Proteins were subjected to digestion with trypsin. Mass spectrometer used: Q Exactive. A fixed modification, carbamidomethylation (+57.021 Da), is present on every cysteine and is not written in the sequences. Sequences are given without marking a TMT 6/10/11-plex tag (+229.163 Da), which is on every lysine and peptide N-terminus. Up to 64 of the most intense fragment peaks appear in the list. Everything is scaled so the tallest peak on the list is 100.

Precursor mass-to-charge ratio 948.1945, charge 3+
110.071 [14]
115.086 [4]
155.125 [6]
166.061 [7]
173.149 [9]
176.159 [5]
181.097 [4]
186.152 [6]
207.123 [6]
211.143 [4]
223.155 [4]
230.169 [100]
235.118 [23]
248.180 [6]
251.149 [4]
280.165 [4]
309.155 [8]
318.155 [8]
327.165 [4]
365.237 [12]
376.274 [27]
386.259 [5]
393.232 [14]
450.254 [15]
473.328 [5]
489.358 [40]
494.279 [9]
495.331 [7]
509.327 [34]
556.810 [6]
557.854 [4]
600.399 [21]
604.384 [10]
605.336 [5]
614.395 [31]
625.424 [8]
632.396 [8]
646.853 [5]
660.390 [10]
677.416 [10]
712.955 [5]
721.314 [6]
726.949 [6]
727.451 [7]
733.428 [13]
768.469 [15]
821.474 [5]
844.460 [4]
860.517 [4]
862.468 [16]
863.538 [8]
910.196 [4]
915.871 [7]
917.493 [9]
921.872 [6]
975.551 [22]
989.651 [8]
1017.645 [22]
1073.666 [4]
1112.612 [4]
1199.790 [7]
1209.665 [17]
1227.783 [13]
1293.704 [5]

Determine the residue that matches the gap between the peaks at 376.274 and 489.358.
The distance between the peaks is 113.084, which fits the residue mass of leucine or isoleucine (L/I), 113.084.

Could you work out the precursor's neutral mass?
Taking the proton mass 1.00728 off the m/z and then multiplying by 3 gives 2841.562 Da.

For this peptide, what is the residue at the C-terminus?
Lysine, written K.

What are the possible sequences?
YGPLKPLPQT[+79.9663]PHLEEDLK
Match confidence: 99%

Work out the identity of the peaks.
110.071 immonium H | 207.123 internal PH-CO | 211.143 internal PL | 223.155 internal HL-CO | 230.169 whole tag | 235.118 internal PH | 251.149 internal HL | 365.237 a1 | 376.274 y1 | 393.232 b1 | 450.254 b2 | 489.358 y2 | 509.327 b5^2+ | 556.810 y7^2+ | 557.854 b6^2+ | 604.384 y3 | 605.336 y8^2+ | 614.395 b7^2+ | 625.424 internal GPLK | 632.396 a4 | 646.853 y9-H3PO4^2+ | 660.390 b4 | 721.314 internal PHLEED | 726.949 b9^2+ | 727.451 b9^2+ isotope | 733.428 y4 | 768.469 b10-H3PO4^2+ | 844.460 y5-H2O | 862.468 y5 | 975.551 y6 | 989.651 a5 | 1017.645 b5 | 1112.612 y7 | 1199.790 a7 | 1209.665 y8 | 1227.783 b7